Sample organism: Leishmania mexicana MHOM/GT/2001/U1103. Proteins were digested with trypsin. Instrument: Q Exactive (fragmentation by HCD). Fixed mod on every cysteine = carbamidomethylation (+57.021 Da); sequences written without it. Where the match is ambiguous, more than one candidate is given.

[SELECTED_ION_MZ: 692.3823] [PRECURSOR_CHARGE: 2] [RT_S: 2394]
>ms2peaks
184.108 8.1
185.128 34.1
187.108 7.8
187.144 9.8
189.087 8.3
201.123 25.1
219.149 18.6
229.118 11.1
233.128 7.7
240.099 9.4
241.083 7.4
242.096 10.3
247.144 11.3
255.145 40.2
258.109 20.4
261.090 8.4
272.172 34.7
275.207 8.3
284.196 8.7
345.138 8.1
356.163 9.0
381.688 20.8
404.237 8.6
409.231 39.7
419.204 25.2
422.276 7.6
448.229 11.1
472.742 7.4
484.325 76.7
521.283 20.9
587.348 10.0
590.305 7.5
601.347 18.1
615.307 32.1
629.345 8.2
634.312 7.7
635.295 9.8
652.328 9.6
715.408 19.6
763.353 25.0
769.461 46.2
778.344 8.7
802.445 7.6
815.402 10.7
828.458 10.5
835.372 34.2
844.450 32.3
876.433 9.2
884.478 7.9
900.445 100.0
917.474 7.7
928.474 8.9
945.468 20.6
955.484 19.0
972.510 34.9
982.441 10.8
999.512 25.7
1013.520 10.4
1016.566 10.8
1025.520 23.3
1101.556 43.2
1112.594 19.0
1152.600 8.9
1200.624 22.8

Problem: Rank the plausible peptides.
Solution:
- ITREDGIDVLPR - high, 99%

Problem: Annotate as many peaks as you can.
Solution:
| m/z | ion |
|---|---|
| 187.144 | a2+ |
| 255.145 | y2-NH3+ |
| 272.172 | y2+ |
| 484.325 | y4+ |
| 615.307 | b5+ |
| 769.461 | y7+ |
| 884.478 | y8+ |
| 900.445 | b8+ |
| 999.512 | b9+ |
| 1013.520 | y9+ |
| 1112.594 | b10+ |
| 1152.600 | y10-NH3+ |

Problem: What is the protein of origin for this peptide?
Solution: I/6 autoantigen-like protein (LMXM_22_1460, E9AVX8), residues 14 to 25.

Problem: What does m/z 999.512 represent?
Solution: At m/z 999.512: b9+, corresponding to the first 9 residues (ITREDGIDV), charge 1+.